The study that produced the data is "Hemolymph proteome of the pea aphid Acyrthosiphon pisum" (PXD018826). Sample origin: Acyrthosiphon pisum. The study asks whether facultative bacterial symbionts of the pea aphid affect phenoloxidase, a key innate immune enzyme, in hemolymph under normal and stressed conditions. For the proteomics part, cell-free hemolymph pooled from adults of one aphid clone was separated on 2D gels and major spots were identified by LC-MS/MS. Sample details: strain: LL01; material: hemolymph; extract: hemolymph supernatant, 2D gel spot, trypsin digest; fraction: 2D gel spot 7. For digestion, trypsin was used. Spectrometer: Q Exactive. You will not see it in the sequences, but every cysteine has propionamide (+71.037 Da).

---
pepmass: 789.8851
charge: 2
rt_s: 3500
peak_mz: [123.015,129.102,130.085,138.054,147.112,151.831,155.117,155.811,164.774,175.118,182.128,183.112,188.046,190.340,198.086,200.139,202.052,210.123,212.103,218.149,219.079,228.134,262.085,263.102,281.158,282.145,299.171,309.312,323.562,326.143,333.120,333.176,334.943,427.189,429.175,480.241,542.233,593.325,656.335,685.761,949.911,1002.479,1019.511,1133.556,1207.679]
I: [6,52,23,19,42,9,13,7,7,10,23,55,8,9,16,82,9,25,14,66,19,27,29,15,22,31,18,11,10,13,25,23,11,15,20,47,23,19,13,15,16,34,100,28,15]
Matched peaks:
- y1-H2O, 129.102
- y1-NH3, 130.085
- y1, 147.112
- a2, 200.139
- b2-H2O, 210.123
- internal NP, 212.103
- y2, 218.149
- internal AM[Oxidation], 219.079
- b2, 228.134
- internal M[Oxidation]N, 262.085
- internal FD, 263.102
- b3-H2O, 281.158
- b3-NH3, 282.145
- b3, 299.171
- internal NPN, 326.143
- internal AM[Oxidation]N, 333.120
- y3, 333.176
- internal PNNT, 427.189
- b4-NH3, 429.175
- y4, 480.241
- b5-H2O, 542.233
- y5, 593.325
- y9-NH3, 1002.479
- y9, 1019.511
- y10, 1133.556
Interpretation: QVAM[Oxidation]NPNNTIFDAK 99%
PTMs: oxidation on M4; Calculated monoisotopic mass: 1577.7508 Da; Precursor mass error: +3.1 ppm; Share of listed intensity explained: 74%; Order not fixed by the main ion series: Q1-V2, P6-T9